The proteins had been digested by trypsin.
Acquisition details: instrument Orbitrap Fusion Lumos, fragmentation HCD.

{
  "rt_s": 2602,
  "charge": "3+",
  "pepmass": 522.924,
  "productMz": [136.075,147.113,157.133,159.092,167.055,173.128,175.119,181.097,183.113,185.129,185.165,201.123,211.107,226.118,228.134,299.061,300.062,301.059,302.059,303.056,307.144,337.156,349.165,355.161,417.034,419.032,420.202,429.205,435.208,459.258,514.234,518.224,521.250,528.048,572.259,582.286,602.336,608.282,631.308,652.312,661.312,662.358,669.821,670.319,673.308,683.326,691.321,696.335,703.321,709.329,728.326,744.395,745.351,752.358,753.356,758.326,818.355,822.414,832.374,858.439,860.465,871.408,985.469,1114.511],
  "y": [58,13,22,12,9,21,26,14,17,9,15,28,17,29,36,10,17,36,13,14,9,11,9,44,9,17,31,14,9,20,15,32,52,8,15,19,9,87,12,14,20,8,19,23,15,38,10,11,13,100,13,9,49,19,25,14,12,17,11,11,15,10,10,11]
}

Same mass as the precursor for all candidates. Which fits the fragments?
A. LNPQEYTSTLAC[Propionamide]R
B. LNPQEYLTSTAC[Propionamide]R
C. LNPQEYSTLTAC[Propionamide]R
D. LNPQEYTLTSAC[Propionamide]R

B

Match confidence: 90%
Ion assignments: 136.075: immonium Y; 175.119: y1; 211.107: b2-17; 226.118: internal PQ; 228.134: b2; 349.165: y2; 355.161: internal PQE; 420.202: y3; 518.224: internal PQEY; 521.250: y4; 582.286: b5; 608.282: y5; 631.308: internal PQEYL; 661.312: y11-18^2; 670.319: y11^2; 691.321: y6-18; 709.329: y6; 728.326: b6-17; 745.351: b6; 822.414: y7; 858.439: b7; 985.469: y8; 1114.511: y9